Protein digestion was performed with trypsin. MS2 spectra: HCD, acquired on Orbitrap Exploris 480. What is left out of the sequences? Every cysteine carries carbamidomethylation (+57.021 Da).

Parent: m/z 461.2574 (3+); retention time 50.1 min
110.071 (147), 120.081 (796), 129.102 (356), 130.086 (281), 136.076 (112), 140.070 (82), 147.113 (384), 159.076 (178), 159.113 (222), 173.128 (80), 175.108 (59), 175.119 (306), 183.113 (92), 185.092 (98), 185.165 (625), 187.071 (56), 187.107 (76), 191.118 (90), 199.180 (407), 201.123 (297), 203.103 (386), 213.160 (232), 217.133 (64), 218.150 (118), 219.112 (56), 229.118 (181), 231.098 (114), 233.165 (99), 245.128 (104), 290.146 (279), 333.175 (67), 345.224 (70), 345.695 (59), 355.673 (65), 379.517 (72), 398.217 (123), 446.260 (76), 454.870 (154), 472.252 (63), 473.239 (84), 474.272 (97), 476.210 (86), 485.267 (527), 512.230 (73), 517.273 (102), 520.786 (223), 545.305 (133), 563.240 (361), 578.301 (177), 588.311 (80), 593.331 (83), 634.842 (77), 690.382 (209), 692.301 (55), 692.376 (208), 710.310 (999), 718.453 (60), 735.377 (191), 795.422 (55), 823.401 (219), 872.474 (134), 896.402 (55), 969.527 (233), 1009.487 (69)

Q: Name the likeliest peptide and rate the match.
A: IIDAPGHRDFIK
Confidence in the match: near certain, 99%
Other candidates: n/a

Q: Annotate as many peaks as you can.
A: 147.113 [y1+], 872.474 [y7+], 969.527 [y8+], 485.267 [y8++], 520.786 [y9++], 578.301 [y10++], 634.842 [y11++], 129.102 [y1-H2O+], 130.086 [y1-NH3+], 199.180 [a2+], 110.071 [imm(H)], 120.081 [imm(F)]

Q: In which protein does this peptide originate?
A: Elongation factor 1-alpha 1 (EEF1A1, P68103), residues 89 to 100 (not unique: other genes encoding it, 6).